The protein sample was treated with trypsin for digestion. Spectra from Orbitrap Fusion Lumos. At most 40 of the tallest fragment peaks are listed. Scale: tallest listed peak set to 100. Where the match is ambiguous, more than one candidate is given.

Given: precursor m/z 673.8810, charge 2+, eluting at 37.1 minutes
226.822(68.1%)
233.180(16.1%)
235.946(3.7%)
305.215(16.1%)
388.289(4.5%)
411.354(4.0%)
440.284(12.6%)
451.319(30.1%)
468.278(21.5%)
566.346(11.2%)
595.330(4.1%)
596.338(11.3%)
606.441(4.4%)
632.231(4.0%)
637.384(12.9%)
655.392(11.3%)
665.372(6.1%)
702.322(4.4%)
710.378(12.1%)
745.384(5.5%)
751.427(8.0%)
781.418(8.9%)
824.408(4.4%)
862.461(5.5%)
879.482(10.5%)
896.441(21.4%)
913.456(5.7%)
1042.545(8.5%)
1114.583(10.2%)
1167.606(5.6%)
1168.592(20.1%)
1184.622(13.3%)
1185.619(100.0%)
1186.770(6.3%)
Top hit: [TMTpro]-YQGGADK[TMTpro] (prob. 50%) / [TMTpro]-YQGGDAK[TMTpro] (prob. 25%) / none of these (prob. 25%)
Two adjacent residues could be the other way round.
Neutral mass: 1345.747 Da
Annotation, assuming the first: 451.319 (y_1), 566.346 (y_2), 637.384 (y_3), 751.427 (y_5), 879.482 (y_6), 468.278 (b_1), 596.338 (b_2), 710.378 (b_4), 781.418 (b_5), 896.441 (b_6), 862.461 (y_6-NH3), 440.284 (a_1), 665.372 (precursor-NH3^2), 305.215 (intact tag)